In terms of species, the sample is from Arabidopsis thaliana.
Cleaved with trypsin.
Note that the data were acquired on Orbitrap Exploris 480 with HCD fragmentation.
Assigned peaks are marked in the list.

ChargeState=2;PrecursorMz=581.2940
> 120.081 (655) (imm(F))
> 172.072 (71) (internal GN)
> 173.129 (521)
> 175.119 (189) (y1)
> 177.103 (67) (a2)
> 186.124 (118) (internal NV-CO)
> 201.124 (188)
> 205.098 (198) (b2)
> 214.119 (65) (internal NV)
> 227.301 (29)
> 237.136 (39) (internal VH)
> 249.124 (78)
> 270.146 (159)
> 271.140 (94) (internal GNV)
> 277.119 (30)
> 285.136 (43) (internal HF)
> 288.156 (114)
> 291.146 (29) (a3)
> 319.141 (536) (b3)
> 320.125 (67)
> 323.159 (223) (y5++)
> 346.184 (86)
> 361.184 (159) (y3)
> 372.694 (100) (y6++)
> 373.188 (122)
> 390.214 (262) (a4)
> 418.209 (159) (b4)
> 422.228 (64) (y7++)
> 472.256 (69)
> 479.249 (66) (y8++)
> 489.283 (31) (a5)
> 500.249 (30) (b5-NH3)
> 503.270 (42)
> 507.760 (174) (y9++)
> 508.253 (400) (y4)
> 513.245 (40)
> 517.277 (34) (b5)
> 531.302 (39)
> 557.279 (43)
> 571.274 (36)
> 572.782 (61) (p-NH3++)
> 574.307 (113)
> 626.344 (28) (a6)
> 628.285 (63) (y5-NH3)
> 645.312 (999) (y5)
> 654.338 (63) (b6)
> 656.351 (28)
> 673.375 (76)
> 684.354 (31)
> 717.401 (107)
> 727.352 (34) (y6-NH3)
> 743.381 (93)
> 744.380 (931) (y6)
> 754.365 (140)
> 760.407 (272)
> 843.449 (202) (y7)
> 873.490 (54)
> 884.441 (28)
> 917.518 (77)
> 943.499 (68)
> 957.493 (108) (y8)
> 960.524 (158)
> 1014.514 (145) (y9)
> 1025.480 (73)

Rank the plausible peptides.
FGNVVHFGER
Probability: 99%
Lower-ranked matches: none close

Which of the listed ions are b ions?
b2, b3, b4, b5 and b6.

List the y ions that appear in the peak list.
y1, y3, y4, y5, y6, y7, y8 and y9.

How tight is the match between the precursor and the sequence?
By calculation the m/z is 581.2936, which means an error of +0.7 ppm.